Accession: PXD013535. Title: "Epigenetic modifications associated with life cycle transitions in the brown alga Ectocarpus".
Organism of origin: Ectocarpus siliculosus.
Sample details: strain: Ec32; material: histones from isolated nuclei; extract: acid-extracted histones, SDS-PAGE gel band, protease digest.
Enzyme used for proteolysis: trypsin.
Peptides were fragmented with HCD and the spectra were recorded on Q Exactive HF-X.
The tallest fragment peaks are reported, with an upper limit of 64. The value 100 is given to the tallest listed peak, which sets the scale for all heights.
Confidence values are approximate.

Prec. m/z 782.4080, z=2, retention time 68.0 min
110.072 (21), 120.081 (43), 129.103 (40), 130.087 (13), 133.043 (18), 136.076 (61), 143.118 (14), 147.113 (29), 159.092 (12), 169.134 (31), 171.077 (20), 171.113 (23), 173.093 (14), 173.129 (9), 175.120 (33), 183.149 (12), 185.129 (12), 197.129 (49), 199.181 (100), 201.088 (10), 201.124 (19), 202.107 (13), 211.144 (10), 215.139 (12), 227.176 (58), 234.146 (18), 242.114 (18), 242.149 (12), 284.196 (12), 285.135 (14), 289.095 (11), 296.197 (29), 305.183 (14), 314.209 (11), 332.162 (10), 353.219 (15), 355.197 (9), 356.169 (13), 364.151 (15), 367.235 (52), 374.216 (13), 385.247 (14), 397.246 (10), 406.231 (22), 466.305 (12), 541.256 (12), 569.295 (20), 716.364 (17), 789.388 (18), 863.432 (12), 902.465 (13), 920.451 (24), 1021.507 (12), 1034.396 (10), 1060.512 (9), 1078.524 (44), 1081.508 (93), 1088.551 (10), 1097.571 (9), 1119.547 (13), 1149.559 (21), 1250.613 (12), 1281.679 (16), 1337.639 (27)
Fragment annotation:
ion	m/z
y1	147.113
y2	234.146
y3	305.183
y4	406.231
y5	569.295
y6	716.364
y7	863.432
y8	920.451
y9	1021.507
y10	1078.524
y11	1149.559
y12	1250.613
y13	1337.639
b2	227.176
b3	314.209
y1-H2O	129.103
y1-NH3	130.087
y10-H2O	1060.512
b3-H2O	296.197
b4-H2O	397.246
a2	199.181
internal TA	173.093
internal LS-CO	173.129
internal LS	201.124
immonium F	120.081
immonium Y	136.076
Matches:
#1 LLSTAGTGFFYTASK [99%]
Molecular formula: C73H110N16O22; Calculated mass: 1562.7981 Da; Error: +2.2 ppm; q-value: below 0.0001; Organism: Ectocarpus siliculosus; Measured neutral mass: 1562.801 Da; Order not shown by the fragments: none